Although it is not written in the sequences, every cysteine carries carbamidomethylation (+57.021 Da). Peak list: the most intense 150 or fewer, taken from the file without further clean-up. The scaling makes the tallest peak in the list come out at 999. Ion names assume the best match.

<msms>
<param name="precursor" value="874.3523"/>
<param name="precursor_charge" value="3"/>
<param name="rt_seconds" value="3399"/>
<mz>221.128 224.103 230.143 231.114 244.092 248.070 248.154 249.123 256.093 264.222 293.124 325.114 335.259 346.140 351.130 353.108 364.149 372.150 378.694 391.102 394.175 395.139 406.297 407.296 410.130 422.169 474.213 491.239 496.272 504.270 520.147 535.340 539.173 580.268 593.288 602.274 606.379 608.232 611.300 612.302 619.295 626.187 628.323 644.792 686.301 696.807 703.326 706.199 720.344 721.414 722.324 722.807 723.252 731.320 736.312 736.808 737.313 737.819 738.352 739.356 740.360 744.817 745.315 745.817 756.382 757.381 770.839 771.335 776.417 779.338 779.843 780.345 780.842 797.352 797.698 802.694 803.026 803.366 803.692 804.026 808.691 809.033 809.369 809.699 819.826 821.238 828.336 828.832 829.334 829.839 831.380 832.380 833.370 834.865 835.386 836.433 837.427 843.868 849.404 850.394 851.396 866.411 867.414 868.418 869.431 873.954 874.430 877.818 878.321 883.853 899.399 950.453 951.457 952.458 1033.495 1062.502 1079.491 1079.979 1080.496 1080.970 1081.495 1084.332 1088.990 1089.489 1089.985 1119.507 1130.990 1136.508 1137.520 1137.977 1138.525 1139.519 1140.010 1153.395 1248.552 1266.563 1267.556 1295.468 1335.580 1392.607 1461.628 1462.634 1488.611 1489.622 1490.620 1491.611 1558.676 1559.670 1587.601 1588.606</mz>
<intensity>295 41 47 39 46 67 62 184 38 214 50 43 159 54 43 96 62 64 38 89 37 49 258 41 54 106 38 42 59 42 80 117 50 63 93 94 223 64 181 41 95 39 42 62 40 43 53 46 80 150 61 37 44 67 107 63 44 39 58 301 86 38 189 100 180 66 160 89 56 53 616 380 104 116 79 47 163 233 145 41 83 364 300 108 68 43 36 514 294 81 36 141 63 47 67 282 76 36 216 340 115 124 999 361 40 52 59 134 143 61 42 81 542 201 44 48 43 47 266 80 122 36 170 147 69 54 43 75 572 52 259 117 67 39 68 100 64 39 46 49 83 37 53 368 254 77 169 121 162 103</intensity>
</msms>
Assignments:
264.222: y2
335.259: y3
406.297: y4
535.340: y5
606.379: y6
836.433: y8
951.457: y9
1080.496: y10
1137.520: y11
1266.563: y12
877.818: y16^2
249.123: b2
364.149: b3
496.272: b4
611.300: b5
739.356: b6
867.414: b7
1062.502: y10-H2O
1119.507: y11-H2O
1248.552: y12-H2O
1335.580: y13-H3PO4
1392.607: y14-H3PO4
696.807: y14-H3PO4^2
828.832: y16-H3PO4^2
1137.977: y21-H3PO4^2
231.114: b2-H2O
346.140: b3-H2O
593.288: b5-H2O
722.324: b6-NH3
849.404: b7-H2O
850.394: b7-NH3
1033.495: b9-H3PO4
221.128: a2
244.092: internal-DQ
248.154: internal-DK[Label:2H(4)]
372.150: internal-DQQ
491.239: internal-DK[Label:2H(4)]DQ
504.270: internal-K[Label:2H(4)]DQQ
407.296: y4 iso1
612.302: b5 iso1
740.360: b6 iso1
829.334: y16-H3PO4^2 iso1
829.839: y16-H3PO4^2 iso2
851.396: b7-NH3 iso1
868.418: b7 iso1
878.321: y16^2 iso1
952.458: y9 iso1
1081.495: y10 iso1
1138.525: y11 iso1
1139.519: y11 iso2
1267.556: y12 iso1
Rank 1: FTDK[Label:2H(4)]DQQPS[Phospho]GS[Phospho]EGEDDDAEAALK[Label:2H(4)]
ID confidence: 99%
Modifications: a SILAC label on K4, phosphorylation on S9, phosphorylation on S11 and a SILAC label on K23; Error: +0.3 ppm; Bonds covered: 16 of 22; Order taken from the database: F1-T2, P8-S11, L22-K23

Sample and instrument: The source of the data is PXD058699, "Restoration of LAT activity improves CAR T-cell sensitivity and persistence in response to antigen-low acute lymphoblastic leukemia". Material from Homo sapiens was analysed. Experimental condition: strain: Jurkat (CD22BBz CAR clone) co-incubated with NALM6; material: cells; time: 15 min co-incubation; extract: phosphopeptides (TiO2 and Fe-NTA enrichment); fraction: high pH fraction 5. Proteolysis: trypsin. MS instrument: Q Exactive HF-X | fragmentation: HCD.